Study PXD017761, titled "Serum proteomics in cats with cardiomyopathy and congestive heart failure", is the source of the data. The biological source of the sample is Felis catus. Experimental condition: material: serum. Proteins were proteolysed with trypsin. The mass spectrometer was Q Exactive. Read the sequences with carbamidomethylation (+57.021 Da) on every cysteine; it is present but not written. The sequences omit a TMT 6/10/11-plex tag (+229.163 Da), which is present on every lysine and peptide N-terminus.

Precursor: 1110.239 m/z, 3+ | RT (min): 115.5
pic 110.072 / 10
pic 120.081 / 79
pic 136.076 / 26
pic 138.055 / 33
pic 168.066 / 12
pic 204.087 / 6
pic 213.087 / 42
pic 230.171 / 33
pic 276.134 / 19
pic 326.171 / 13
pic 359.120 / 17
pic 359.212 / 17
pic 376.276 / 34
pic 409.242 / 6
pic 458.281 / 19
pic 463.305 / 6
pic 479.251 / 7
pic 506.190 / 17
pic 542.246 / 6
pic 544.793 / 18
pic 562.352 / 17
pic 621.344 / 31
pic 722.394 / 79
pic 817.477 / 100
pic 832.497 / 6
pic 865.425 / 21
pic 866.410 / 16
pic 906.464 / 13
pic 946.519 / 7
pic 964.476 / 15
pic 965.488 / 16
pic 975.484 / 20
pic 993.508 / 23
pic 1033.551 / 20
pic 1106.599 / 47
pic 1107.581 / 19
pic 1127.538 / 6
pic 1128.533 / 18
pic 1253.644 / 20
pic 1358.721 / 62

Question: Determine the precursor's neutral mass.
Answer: Neutral mass = 3 × (m/z − 1.00728) = 3327.695 Da.

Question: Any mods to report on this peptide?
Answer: No, nothing to report.

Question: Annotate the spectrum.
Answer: 376.276 is y1 +K | 562.352 is y2 +W | 817.477 is y5 +PGT | 409.242 is y5^2 | 946.519 is y6 +E | 1033.551 is y7 +S | 1358.721 is y10 +PDI | 359.212 is b1 +E | 458.281 is b2 +V | 621.344 is b3 +Y | 722.394 is b4 +T | 993.508 is b7 +PSS | 1106.599 is b8 +L | 965.488 is y15-H2O^2 | 213.087 is int(PD) | 276.134 is int(FQ) | 326.171 is int(IPD) | 359.120 is int(QDD) | 506.190 is int(FQDD) | 542.246 is int(PDISE) | 120.081 is F immonium | 136.076 is Y immonium | 230.171 is intact tag

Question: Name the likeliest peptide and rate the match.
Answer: EVYTPSSLFQDDFVIPDISEPGTWK (confidence 99%)

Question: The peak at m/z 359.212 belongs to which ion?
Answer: m/z 359.212 represents b1, namely the first residue (E), charge 1+.